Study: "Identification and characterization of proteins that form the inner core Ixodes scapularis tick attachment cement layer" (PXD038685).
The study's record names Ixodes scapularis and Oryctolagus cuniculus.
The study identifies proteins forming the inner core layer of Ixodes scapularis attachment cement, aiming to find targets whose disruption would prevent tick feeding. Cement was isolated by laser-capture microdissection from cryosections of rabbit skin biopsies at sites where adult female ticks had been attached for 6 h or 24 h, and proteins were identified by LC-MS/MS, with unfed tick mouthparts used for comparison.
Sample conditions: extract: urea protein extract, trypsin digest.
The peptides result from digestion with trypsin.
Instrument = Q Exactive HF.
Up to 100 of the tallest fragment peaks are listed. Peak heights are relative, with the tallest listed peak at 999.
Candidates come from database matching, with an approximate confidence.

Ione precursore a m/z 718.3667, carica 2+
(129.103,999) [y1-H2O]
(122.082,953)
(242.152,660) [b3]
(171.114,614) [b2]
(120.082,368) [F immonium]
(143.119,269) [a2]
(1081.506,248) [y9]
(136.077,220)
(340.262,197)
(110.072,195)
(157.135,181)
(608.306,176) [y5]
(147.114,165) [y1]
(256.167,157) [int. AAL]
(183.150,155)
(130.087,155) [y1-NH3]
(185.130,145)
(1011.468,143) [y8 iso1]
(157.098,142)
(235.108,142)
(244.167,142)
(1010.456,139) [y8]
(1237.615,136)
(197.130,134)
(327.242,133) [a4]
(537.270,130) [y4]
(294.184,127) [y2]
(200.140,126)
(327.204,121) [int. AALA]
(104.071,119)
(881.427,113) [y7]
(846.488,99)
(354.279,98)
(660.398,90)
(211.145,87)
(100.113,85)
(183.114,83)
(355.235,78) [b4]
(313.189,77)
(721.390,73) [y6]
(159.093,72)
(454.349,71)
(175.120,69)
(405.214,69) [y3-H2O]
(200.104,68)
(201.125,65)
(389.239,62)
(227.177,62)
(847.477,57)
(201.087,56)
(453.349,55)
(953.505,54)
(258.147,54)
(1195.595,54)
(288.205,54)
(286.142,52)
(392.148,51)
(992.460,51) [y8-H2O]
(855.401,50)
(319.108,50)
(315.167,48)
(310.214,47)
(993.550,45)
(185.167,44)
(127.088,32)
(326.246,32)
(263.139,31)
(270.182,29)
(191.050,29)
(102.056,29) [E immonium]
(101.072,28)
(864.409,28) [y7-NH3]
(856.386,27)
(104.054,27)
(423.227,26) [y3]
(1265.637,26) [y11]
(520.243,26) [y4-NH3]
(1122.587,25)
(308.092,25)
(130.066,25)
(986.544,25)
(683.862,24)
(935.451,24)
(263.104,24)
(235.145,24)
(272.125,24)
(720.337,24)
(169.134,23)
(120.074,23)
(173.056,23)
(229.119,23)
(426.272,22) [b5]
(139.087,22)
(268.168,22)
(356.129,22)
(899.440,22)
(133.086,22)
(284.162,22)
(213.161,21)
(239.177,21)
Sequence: VAALAEC[Carbamidomethyl]IANEFK - probable
Mods: carbamidomethylation on C7
Formula: C63H102N16O20S
Calculated mass: 1434.7177 Da
Precursor error: +0.8 ppm
From protein: Putative secreted protein (A0A4D5RNH9)
Protein positions: 117-129
Order taken from the database: V1-A2